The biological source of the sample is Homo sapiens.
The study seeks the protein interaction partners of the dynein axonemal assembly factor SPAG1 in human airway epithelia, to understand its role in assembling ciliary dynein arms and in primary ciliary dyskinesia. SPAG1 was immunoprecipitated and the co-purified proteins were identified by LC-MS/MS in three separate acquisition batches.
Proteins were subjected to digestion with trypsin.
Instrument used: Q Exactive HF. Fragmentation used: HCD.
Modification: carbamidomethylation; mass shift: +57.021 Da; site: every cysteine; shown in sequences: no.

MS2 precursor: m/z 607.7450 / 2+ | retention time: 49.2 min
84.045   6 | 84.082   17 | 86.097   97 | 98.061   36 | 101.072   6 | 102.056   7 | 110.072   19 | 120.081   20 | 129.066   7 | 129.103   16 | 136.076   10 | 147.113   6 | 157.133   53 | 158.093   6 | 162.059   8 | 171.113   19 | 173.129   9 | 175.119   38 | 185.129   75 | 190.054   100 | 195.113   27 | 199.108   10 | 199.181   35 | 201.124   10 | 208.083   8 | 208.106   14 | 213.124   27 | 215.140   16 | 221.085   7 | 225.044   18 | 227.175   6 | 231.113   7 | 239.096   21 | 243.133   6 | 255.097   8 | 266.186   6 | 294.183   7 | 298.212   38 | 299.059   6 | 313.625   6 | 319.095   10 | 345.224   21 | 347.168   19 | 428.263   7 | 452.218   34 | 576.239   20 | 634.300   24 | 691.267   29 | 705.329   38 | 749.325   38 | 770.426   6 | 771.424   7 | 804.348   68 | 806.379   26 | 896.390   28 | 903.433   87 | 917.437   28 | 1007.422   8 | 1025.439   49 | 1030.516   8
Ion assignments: 84.045 immonium E-H2O; 86.097 immonium L/I; 102.056 immonium E; 120.081 immonium F; 158.093 y1-NH3; 162.059 a1; 175.119 y1; 190.054 b1; 255.097 b2-CH4SO; 319.095 b2; 345.224 y3; 634.300 y5; 749.325 y6; 896.390 y7; 1007.422 y8-H2O; 1025.439 y8
Proposed sequence: (ac)-M(ox)EFDCEGLR
Confidence: 99%
Molecular formula: C49H75N13O19S2 | Error: +0.9 ppm | Matched intensity: 34% | Bonds covered: 6 of 8 | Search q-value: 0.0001 | Organism: Homo sapiens | Residues whose order the peaks leave open: C5-E6, G7-L8
Likely interfering peptide: AILILDNDGDR/2 at m/z 607.82, with 185.129 b2; 298.212 b3; 347.168 y3; 576.239 y5; 691.267 y6; 804.348 y7; 917.437 y8; 1030.516 y9